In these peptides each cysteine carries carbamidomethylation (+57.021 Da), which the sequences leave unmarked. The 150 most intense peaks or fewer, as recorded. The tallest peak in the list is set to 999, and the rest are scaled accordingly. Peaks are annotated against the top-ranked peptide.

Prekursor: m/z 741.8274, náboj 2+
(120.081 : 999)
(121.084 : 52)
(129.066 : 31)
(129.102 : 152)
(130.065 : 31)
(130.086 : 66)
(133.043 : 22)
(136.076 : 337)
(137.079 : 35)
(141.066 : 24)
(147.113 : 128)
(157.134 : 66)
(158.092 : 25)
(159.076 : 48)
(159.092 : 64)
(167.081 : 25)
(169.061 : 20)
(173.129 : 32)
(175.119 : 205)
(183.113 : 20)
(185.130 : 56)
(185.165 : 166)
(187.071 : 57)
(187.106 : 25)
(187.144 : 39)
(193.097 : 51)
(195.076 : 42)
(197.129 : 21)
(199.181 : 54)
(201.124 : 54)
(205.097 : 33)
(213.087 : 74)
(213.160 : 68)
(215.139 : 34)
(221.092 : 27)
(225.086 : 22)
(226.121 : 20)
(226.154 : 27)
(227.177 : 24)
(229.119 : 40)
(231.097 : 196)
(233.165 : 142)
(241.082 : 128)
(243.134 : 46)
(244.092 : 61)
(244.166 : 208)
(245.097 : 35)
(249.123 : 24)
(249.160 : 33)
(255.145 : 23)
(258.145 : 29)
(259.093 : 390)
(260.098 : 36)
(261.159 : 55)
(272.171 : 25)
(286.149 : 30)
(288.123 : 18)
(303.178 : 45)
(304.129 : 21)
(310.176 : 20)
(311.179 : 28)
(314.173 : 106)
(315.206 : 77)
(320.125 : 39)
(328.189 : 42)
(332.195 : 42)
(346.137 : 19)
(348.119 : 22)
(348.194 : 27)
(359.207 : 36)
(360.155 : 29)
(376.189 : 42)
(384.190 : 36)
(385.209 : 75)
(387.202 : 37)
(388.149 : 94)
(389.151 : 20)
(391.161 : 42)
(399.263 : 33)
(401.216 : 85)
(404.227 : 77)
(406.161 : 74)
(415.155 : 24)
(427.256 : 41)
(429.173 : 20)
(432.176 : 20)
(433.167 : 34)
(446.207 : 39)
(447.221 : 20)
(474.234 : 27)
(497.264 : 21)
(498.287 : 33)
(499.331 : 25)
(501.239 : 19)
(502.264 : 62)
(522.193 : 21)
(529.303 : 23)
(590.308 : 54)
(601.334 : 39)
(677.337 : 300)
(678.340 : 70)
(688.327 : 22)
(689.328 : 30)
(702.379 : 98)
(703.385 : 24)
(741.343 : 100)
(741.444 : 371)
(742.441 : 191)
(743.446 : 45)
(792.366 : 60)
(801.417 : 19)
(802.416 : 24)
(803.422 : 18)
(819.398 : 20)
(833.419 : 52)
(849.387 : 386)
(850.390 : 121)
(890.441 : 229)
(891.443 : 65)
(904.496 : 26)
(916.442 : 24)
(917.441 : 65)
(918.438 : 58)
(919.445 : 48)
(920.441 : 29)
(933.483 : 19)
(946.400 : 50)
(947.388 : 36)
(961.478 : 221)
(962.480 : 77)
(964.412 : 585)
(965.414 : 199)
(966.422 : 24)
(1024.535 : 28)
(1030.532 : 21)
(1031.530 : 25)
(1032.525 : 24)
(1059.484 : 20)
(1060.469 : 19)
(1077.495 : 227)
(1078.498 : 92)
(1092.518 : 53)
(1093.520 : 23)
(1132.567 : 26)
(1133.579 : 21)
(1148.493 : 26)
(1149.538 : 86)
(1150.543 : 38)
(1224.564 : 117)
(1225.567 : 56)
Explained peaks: 120.08 [F immonium]; 964.41 [y8]; 259.09 [b2]; 849.39 [y7]; 677.34 [y5]; 1077.50 [y9]; 175.12 [y1]; 965.41 [y8 iso1]; 231.10 [a2]; 233.17 [internal-FL-CO]; 241.08 [b2-H2O]; 850.39 [y7 iso1]; 1224.56 [y10]; 388.15 [b3-H2O]; 1078.50 [y9 iso1]; 404.23 [y3]; 406.16 [b3]; 678.34 [y5 iso1]; 159.09 [W immonium]; 792.37 [y6]; 1225.57 [y10 iso1]; 261.16 [internal-FL]; 590.31 [y4]; 201.12 [internal-LD-CO]; 121.08 [F immonium iso1]; 946.40 [y8-H2O]; 303.18 [y2]; 376.19 [internal-FLD]; 229.12 [internal-LD]; 387.20 [y3-NH3]; 947.39 [y8-NH3]; 260.10 [b2 iso1]; 286.15 [y2-NH3]; 158.09 [y1-NH3]; 966.42 [y8 iso2]; 389.15 [b3-H2O iso1]; 1059.48 [y9-H2O]; 1060.47 [y9-NH3]; 501.24 [b4-H2O]
Candidate: EEFLDGDSWTQR (99%)
Modifications: none; Molecular formula: C64H91N17O24; Calculated monoisotopic mass: 1481.6423 Da; Protein: Calreticulin (Q6EE32); Residues: 27-38; Organism: Gallus gallus; Measured neutral mass: 1481.640 Da

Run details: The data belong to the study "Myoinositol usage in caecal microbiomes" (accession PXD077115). Sampled organism(s): Gallus gallus. Experimental condition: material: enrichment culture cell pellet from caecal digesta; treatment: 13C-labelled myo-inositol, 1 mM; dose: 1 mM; time: 8 hour incubation; medium: anaerobic minimal medium, 39 °C. Cleavage enzyme: trypsin. MS2 spectra: HCD, acquired on Q Exactive HF.